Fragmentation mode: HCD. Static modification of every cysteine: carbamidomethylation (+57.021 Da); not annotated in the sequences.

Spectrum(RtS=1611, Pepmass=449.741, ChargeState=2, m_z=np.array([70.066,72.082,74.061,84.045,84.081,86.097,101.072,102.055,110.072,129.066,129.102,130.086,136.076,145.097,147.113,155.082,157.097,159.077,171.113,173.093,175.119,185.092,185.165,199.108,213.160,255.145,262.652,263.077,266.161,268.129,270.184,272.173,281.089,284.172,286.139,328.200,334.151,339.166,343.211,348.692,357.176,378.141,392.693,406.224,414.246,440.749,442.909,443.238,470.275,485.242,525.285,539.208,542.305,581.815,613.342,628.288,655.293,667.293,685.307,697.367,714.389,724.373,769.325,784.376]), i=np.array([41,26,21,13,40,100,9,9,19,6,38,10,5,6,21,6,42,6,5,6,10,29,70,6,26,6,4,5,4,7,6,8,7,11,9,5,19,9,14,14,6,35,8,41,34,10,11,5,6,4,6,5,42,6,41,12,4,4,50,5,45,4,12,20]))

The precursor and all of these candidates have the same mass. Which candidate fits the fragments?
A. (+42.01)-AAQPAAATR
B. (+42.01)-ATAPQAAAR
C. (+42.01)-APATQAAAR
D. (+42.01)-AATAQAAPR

Candidate D. How many b and y ions match? 4 for A, 4 for B, 2 for C and 12 for D.

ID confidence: 99%
Interpreted peaks:
714.389	y7
542.305	y5
157.097	a2
70.066	imm. P
613.342	y6
414.246	y4
185.092	b2
74.061	imm. T
343.211	y3
348.692	y7-18^2
84.045	imm. Q-17
175.119	y1
101.072	imm. Q
286.139	b3
339.166	b4-18
272.173	y2
268.129	b3-18
357.176	b4
255.145	y2-17
525.285	y5-17
697.367	y7-17
724.373	b8
485.242	b5